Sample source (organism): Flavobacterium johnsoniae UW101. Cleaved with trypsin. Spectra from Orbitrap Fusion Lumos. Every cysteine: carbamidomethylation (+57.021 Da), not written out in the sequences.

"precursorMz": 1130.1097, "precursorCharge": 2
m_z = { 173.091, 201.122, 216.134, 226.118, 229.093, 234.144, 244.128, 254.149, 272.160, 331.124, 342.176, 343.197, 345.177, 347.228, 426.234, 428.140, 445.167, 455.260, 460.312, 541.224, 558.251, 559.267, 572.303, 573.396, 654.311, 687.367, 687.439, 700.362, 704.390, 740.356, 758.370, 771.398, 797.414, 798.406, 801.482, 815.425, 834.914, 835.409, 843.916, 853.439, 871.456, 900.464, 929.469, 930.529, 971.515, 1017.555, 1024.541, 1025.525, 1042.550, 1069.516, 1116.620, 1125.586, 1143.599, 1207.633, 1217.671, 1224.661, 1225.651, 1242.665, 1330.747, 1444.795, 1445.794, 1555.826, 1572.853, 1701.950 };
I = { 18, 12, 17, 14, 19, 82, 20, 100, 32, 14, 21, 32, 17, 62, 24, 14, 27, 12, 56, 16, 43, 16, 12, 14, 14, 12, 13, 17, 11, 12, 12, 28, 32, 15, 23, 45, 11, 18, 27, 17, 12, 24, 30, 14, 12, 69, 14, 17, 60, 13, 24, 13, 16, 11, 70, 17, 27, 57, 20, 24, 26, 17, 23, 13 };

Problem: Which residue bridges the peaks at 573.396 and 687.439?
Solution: That is a gap of 114.043, so it matches asparagine (N) (residue mass 114.043).

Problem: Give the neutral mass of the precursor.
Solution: By the relation M = (m/z − 1.00728) × 2, M is 2258.205 Da.

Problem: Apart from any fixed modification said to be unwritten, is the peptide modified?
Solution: Modifications to report: none.

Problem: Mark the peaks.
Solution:
ion	m/z
y2	234.144
y3	347.228
y4	460.312
y5	573.396
y6	687.439
y7	801.482
y8	930.529
y9	1017.555
y10	1116.620
y11	1217.671
y12	1330.747
y13	1444.795
y14	1572.853
b2	173.091
b3	272.160
b4	343.197
b6	559.267
b7	687.367
b8	815.425
b9	929.469
b10	1042.550
b11	1143.599
b11++	572.303
b12	1242.665
b16++	843.916
b17++	900.464
y2-H2O	216.134
y14-NH3	1555.826
b3-H2O	254.149
b5-H2O	426.234
b8-H2O	797.414
b10-H2O	1024.541
b10-NH3	1025.525
b11-H2O	1125.586
b12-H2O	1224.661
b12-NH3	1225.651
b16-H2O++	834.914
b16-NH3++	835.409
internal TV	201.122
internal NN	229.093
internal DK	244.128
internal SEN	331.124
internal NNL	342.176
internal TDK	345.177
internal SENN	445.167
internal NNLL	455.260
y13 13C	1445.794

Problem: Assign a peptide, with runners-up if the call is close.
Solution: ATVATDKQNITVSENNLLISK
Confidence: confident, 99%

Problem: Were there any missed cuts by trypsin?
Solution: The chain stayed uncut after K7, which makes 1.

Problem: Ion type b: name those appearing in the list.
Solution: b2, b3, b4, b6, b7, b8, b9, b10, b11, b12, b16 and b17.

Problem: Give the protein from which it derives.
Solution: Outer membrane efflux protein (Fjoh_1671, A5FJB2), residues 193 to 213.

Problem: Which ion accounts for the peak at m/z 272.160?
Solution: m/z 272.160 is labelled b3, which refers to the first 3 residues (ATV), charge 1+.